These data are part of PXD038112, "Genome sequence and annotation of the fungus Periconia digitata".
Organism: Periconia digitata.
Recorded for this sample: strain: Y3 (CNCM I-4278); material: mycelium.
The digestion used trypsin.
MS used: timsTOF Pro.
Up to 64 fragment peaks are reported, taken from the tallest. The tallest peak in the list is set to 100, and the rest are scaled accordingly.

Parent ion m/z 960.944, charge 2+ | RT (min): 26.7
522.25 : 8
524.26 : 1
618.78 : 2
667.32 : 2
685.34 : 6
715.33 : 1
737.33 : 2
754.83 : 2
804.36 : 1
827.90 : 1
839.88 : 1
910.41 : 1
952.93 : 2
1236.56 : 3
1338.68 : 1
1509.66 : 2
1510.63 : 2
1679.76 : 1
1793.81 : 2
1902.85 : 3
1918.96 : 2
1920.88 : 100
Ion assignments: y4 at 522.25 | y6 at 737.33 | y10 at 1236.56 | y10++ at 618.78 | y13++ at 754.83 | y14++ at 804.36 | y15++ at 839.88 | b7 at 685.34 | precursor at 1920.88
Candidate: ELAVGNTPC[Carbamidomethyl]ELSQPDYK
Est. probability: 90%
Next best: none found
Mods: carbamidomethylation on C9
Molecular formula: C82H129N21O30S
Neutral mass: 1919.873 Da
Cleavage: one end was not made by the enzyme
Order not fixed by the main ion series: E1-L2, G5-T7, P8-L11, S12-Q13, P14-K17